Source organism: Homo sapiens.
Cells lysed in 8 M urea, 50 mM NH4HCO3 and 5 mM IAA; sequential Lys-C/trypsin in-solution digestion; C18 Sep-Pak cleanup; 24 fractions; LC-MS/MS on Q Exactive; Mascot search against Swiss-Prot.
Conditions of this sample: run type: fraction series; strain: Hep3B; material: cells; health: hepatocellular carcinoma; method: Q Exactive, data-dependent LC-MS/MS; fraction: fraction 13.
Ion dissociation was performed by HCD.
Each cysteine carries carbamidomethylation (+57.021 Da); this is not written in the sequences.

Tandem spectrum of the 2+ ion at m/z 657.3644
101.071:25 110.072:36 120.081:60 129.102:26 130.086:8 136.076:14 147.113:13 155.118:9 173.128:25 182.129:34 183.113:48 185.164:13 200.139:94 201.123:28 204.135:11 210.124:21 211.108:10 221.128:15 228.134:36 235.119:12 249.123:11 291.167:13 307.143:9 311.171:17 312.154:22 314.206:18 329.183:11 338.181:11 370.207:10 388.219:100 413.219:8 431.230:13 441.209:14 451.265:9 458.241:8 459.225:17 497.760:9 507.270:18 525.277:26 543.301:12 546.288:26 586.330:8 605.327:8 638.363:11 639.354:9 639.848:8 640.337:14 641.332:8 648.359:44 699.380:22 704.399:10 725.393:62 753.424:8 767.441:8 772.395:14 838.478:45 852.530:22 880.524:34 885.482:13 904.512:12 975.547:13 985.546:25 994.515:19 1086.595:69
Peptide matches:
#1 QVTFLSIHPSGK | 99%
PTMs: none | Monoisotopic mass: 1312.7139 Da | Mass error: +0.2 ppm | Bond coverage: 10 of 11 | Organism: Homo sapiens | Observed mass: 1312.714 Da
Annotation: 147.113 y1; 204.135 y2; 291.167 y3; 388.219 y4; 525.277 y5; 638.363 y6; 725.393 y7; 838.478 y8; 985.546 y9; 1086.595 y10; 228.134 b2; 329.183 b3; 129.102 y1-H2O; 130.086 y1-NH3; 370.207 y4-H2O; 507.270 y5-H2O; 210.124 b2-H2O; 211.108 b2-NH3; 311.171 b3-H2O; 312.154 b3-NH3; 458.241 b4-H2O; 459.225 b4-NH3; 101.071 a1; 200.139 a2; 648.359 precursor-H2O++; 173.128 int VT-CO; 183.113 int VT-H2O; 201.123 int VT; 221.128 int TF-CO; 235.119 int HP; 249.123 int TF; 314.206 int LSI; 338.181 int SIH; 451.265 int LSIH; 110.072 immonium H; 120.081 immonium F